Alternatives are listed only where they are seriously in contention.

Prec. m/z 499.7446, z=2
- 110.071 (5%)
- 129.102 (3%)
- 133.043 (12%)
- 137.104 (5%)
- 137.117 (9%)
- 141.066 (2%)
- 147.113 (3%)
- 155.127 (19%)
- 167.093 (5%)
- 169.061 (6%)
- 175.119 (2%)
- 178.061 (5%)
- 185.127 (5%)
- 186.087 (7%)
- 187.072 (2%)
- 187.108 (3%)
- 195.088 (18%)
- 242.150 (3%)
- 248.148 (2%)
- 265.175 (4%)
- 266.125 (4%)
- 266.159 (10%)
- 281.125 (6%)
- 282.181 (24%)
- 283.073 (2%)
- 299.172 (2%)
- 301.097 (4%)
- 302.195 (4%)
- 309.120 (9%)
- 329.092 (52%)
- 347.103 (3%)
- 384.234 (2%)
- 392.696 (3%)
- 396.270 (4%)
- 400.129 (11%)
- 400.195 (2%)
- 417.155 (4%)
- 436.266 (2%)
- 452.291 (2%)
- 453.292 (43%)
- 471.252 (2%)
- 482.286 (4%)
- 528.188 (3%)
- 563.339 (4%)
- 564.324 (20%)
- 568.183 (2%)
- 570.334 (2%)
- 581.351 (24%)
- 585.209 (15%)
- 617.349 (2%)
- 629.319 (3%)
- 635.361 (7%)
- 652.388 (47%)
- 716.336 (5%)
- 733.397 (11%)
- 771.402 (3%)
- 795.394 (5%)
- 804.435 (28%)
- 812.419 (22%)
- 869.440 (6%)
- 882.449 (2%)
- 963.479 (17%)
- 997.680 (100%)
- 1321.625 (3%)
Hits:
* EGC(cam)AQGLQK(+8): 0.99
Intensity explained: 53%; Cleavages seen: 7 of 8; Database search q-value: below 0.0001; Neutral mass: 997.475 Da
Matched peaks: 329.092 [b3-H2O+], 652.388 [y6+], 453.292 [y4+], 581.351 [y5+], 812.419 [y7+], 564.324 [y5-NH3+], 155.127 [y1+], 585.209 [b6-H2O+], 133.043 [Imm-C(cam)], 400.129 [b4-H2O+], 266.159 [y2-NH3+], 137.117 [y1-H2O+], 635.361 [y6-NH3+], 186.087 [QG internal], 869.440 [y8+], 169.061 [b2-H2O+], 795.394 [y7-NH3+], 265.175 [y2-H2O+], 417.155 [GC(cam)AQ internal], 396.270 [y3+], 347.103 [b3+], 528.188 [b5-H2O+], 242.150 [LQ internal], 299.172 [QGL internal], 187.072 [b2+], 436.266 [y4-NH3+]

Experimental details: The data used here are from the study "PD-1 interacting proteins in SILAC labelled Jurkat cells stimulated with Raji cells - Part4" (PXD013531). In terms of species, the sample is from Homo sapiens. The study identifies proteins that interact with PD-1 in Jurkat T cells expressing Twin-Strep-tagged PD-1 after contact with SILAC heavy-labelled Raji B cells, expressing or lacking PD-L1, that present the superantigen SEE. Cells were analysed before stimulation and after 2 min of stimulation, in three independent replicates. Conditions of this sample: strain: Jurkat T cells with heavy-labelled Raji B cells; material: PD-1-OST affinity-purified complexes from cell lysate; extract: Strep-Tactin affinity purification. Digested with trypsin. What were the spectra measured on? Orbitrap Fusion Lumos. The software merged each recognised isotope cluster into one peak at charge 1.